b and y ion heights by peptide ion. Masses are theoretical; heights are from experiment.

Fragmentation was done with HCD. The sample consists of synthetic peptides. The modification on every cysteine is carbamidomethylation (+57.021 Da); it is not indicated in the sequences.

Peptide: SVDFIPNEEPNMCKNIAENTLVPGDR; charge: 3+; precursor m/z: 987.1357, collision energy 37
175.119	23 = y1
187.108	28 = b2
290.146	2 = y2
302.135	100 = b3
347.167	2 = y3
444.220	97 = y4
449.203	19 = b4
543.289	14 = y5
562.287	1 = b5
656.373	8 = y6
713.886	1 = y13²⁺
757.420	7 = y7
859.422	1 = y15²⁺
871.463	13 = y8
964.969	6 = y17²⁺
1000.506	9 = y9
1071.543	23 = y10
1184.627	9 = y11
1199.560	8 = y21²⁺
1298.670	13 = y12
1426.765	6 = y13
1586.796	5 = y14
1831.879	1 = y16
1928.932	5 = y17

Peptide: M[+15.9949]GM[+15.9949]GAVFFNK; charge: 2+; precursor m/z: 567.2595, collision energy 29
147.113	28 = y1
205.064	43 = b2
261.156	66 = y2
352.100	34 = b3
408.224	60 = y3
465.231	10 = y8²⁺
480.158	20 = b5
493.742	7 = y9²⁺
555.293	89 = y4
579.227	19 = b6
654.361	54 = y5
725.398	16 = y6
726.295	11 = b7
782.420	100 = y7
873.363	3 = b8
929.455	24 = y8
986.476	25 = y9

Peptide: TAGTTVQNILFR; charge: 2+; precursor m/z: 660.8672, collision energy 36
173.092	53 = b2
175.119	31 = y1
230.114	25 = b3
322.187	22 = y2
331.161	6 = b4
435.271	30 = y3
445.266	1 = y7²⁺
548.355	12 = y4
662.398	43 = y5
790.457	100 = y6
889.525	64 = y7
990.573	73 = y8
1091.621	16 = y9
1148.642	65 = y10
1219.679	4 = y11

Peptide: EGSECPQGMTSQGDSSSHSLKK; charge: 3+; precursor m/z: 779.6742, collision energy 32
147.113	9 = y1
187.071	6 = b2
274.103	8 = b3
275.208	10 = y2
388.292	5 = y3
403.146	6 = b4
437.243	3 = y8²⁺
475.324	13 = y4
523.267	3 = y10²⁺
563.177	4 = b5
587.297	3 = y11²⁺
612.383	6 = y5
630.813	8 = y12²⁺
681.336	12 = y13²⁺
699.415	5 = y6
746.857	4 = y14²⁺
775.367	21 = y15²⁺
786.447	4 = y7
839.397	9 = y16²⁺
845.309	3 = b8
873.479	20 = y8
887.923	100 = y17²⁺
967.938	14 = y18²⁺
988.506	7 = y9
1032.460	1 = y19²⁺
1045.527	27 = y10
1075.976	1 = y20²⁺
1173.586	7 = y11
1260.618	16 = y12
1361.666	14 = y13
1492.706	2 = y14
1549.728	13 = y15

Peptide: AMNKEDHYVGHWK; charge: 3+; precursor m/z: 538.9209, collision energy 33
147.113	32 = y1
203.085	28 = b2
317.128	6 = b3
333.192	61 = y2
395.206	7 = y6²⁺
413.679	30 = b7²⁺
445.223	1 = b4
463.735	19 = y7²⁺
470.251	14 = y3
495.211	13 = b8²⁺
521.249	11 = y8²⁺
527.273	57 = y4
573.256	2 = b10²⁺
574.265	7 = b5
585.770	17 = y9²⁺
626.341	63 = y5
641.785	28 = b11²⁺
649.817	38 = y10²⁺
689.292	23 = b6
706.839	100 = y11²⁺
734.825	5 = b12²⁺
772.359	23 = y12²⁺
789.404	47 = y6
826.351	32 = b7
926.463	17 = y7
989.415	4 = b8
1041.490	10 = y8
1088.483	5 = b9
1145.504	11 = b10
1170.533	14 = y9
1282.563	2 = b11